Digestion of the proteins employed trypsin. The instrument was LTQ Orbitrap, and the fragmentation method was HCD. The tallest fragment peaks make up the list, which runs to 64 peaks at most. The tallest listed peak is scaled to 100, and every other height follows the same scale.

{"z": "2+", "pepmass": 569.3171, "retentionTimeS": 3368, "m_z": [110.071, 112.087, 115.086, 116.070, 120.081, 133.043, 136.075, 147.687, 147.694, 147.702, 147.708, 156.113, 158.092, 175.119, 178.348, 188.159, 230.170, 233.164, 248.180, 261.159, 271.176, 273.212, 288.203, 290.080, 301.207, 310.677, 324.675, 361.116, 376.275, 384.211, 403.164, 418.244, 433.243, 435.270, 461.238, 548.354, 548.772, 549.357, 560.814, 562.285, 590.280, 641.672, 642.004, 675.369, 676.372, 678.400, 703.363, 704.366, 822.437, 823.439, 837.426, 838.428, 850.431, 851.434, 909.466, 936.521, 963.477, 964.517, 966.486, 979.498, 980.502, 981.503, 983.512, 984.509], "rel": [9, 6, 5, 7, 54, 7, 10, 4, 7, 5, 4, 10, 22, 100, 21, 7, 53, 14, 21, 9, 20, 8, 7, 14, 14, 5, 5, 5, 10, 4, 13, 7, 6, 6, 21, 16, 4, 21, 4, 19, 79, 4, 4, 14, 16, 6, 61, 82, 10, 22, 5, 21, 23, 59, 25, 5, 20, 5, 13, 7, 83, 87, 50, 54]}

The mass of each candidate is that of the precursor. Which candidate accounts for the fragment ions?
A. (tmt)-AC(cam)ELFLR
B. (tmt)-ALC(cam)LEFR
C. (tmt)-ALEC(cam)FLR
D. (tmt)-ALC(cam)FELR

Answer: A
Matched fragment ions of the b and y series: 10 for A, 3 for B, 7 for C and 5 for D.

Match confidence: 0.99
Fragment annotation: y1 = 175.12 | b3 = 590.28 | b4 = 703.36 | imm F = 120.08 | intact tag = 230.17 | b5 = 850.43 | y1-17 = 158.09 | b2 = 461.24 | y2-17 = 271.18 | a3 = 562.29 | y4 = 548.35 | a4 = 675.37 | b1 = 301.21 | C(cam)EL internal = 403.16 | a5 = 822.44 | a1 = 273.21 | y2 = 288.20 | imm C(cam) = 133.04 | y3-17 = 418.24 | a2 = 433.24 | y3 = 435.27 | imm R-17 = 112.09 | y6 = 837.43